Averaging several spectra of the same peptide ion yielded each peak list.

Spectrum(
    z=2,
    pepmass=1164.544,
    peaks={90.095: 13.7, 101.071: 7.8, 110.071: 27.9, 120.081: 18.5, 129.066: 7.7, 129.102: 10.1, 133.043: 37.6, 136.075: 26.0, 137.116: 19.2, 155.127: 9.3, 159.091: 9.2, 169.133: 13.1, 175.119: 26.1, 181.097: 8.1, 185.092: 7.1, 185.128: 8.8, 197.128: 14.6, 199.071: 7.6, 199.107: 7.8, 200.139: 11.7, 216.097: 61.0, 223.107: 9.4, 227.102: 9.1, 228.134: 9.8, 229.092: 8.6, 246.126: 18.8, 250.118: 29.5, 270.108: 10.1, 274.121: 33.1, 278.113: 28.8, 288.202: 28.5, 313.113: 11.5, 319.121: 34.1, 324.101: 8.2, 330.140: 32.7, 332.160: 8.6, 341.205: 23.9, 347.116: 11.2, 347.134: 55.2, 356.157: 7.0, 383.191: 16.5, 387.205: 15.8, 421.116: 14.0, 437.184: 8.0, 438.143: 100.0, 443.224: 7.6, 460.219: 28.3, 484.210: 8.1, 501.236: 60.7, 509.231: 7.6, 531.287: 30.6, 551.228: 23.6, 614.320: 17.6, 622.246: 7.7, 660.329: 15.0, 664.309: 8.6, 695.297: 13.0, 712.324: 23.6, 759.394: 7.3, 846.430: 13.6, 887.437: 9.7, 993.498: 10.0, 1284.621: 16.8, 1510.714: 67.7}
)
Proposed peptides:
  TNNLM[+15.9949]A[+42.0470]DPEGSFFSVEGGEIR - high, 99%
PTMs: oxidation on M5 and trimethylation on A6 | Formula: C100H154N26O36S | Theoretical neutral mass: 2327.0740 Da | Protein's organism: Escherichia coli
Fragment assignments:
175.119	y(1)
288.202	y(2)
531.287	y(5)
660.329	y(6)
759.394	y(7)
846.430	y(8)
993.498	y(9)
1284.621	y(12)
1510.714	y(14)
216.097	b(2)
330.140	b(3)
443.224	b(4)
199.071	b(2)-NH3
313.113	b(3)-NH3
120.081	imm(F)

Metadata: Organism of origin: Escherichia coli. Fragmentation type: HCD.